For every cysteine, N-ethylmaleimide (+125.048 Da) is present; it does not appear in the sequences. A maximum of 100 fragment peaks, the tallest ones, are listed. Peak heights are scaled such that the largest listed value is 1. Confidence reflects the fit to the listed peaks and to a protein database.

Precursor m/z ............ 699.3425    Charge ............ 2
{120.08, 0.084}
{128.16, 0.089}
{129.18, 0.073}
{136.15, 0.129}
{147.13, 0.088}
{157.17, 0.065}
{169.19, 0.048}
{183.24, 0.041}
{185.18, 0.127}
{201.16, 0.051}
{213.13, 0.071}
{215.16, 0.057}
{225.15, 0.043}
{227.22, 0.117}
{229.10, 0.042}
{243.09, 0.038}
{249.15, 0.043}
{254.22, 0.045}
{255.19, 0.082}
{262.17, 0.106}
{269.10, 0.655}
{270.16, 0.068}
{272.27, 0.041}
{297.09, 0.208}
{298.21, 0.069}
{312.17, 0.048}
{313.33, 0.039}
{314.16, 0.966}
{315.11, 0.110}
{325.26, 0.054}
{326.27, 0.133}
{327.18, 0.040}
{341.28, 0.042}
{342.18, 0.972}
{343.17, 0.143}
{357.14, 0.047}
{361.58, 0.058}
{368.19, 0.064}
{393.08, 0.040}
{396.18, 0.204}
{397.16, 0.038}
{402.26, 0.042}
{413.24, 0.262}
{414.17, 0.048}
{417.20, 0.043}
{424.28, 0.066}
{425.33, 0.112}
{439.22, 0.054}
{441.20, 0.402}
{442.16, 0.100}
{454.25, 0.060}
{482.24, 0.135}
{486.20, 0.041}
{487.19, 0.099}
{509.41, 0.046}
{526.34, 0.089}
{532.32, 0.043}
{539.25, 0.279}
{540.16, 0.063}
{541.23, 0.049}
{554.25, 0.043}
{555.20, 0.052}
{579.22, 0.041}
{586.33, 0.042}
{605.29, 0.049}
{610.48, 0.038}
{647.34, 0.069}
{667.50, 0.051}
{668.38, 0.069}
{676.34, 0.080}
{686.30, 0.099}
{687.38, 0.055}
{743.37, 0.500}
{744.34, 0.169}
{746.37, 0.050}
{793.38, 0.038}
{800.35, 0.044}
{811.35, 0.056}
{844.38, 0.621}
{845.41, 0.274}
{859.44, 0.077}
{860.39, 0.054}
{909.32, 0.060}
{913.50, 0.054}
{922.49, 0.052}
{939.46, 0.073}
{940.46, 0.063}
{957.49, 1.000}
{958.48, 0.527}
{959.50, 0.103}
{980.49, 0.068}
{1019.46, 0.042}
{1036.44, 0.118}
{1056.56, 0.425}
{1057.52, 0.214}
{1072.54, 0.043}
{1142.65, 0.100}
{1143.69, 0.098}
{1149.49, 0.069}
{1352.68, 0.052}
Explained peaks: 147.13 [y1 +K], 262.17 [y2 +D], 425.33 [y3 +Y], 482.24 [y4 +G], 539.25 [y5 +G], 686.30 [y6 +F], 743.37 [y7 +G], 844.38 [y8 +T], 957.49 [y9 +L], 1056.56 [y10 +V], 342.18 [b2 +CL], 441.20 [b3 +V], 554.25 [b4 +L], 859.44 [b7 +TGF], 668.38 [y6-H2O], 939.46 [y9-H2O], 201.16 [a1], 314.16 [a2], 413.24 [a3], 526.34 [a4], 120.08 [imm F], 136.15 [imm Y], 442.16 [b3 isotope], 540.16 [y5 isotope], 687.38 [y6 isotope], 744.34 [y7 isotope], 845.41 [y8 isotope], 860.39 [b7 isotope], 958.48 [y9 isotope], 1057.52 [y10 isotope]
Sequence: CLVLTGFGGYDK [0.99]
Chemical formula: C64H96N14O19S | Calculated mass: 1396.6697 Da | Precursor mass error: +0.5 ppm | Matched intensity: 61% | Backbone bonds with an ion: 10 of 11 | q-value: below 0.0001 | Precursor neutral mass: 1396.670 Da | Stretches of unproven order: C1-L2

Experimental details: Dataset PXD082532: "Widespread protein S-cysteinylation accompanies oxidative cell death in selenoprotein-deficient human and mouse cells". Organisms in this study: Homo sapiens and Mus musculus. The study asks whether disrupting selenocysteine metabolism upstream of GPX4 drives oxidative cell death, measuring protein S-cysteinylation. PSTK-knockout human HT-1080 cells and Txnrd1-knockout mouse Pfa1 cells were treated with or without buthionine sulfoximine to deplete glutathione, in the presence of liproxstatin-1, and cysteinylated, NEM-capped and unmodified cysteines were quantified in the same run. Recorded for this sample: extract: in-gel tryptic digest. For digestion, trypsin was used. Fragment spectra were generated by HCD and measured on Orbitrap Fusion Lumos. Expect fragment mass errors of up to 0.5 m/z.